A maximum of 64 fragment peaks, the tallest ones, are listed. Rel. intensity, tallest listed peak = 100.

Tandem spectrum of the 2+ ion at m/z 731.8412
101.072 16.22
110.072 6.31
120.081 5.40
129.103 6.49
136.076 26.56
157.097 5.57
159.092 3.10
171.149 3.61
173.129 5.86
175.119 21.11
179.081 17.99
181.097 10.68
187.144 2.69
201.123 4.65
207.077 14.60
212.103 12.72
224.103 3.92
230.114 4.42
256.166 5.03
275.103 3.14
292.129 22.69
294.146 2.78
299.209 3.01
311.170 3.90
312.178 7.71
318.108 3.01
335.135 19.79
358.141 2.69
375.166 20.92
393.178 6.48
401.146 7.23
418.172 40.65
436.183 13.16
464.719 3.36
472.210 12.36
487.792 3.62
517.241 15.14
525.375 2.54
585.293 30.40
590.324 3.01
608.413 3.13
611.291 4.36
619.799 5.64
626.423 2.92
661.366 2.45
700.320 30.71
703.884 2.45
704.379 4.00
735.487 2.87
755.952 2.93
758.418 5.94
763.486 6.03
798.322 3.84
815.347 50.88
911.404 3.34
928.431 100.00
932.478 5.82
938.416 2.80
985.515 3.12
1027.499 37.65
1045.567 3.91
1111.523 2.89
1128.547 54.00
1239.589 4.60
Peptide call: (carb)-YQTVIDDIC(cam)HR 0.90
Mods: carbamylation on the N-terminus and carbamidomethylation on C9
Molecular formula: C61H95N19O21S
Species: Mus musculus
Measured neutral mass: 1461.668 Da
Stretches of unproven order: none
What each peak is: 101.072 Imm-Q, 110.072 Imm-H, 136.076 Imm-Y, 173.129 internal TV-CO, 175.119 y1+, 179.081 a1+, 201.123 internal TV, 207.077 b1+, 212.103 internal QT-H2O, 230.114 internal QT, 312.178 y2+, 318.108 b2-NH3+, 335.135 b2+, 418.172 b3-H2O+, 436.183 b3+, 464.719 y7++, 472.210 y3+, 517.241 b4-H2O+, 585.293 y4+, 619.799 y10-H2O++, 700.320 y5+, 798.322 y6-NH3+, 815.347 y6+, 911.404 y7-NH3+, 928.431 y7+, 1027.499 y8+, 1111.523 y9-NH3+, 1128.547 y9+, 1239.589 y10-NH3+

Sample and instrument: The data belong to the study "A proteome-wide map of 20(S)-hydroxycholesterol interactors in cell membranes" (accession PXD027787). Taxon: Mus musculus. Recorded for this sample: strain: NIH3T3; material: cell lysate; extract: biotinylated 20(S)-hydroxycholesterol probe pulldown. The protease here was trypsin. Fragmentation used: HCD.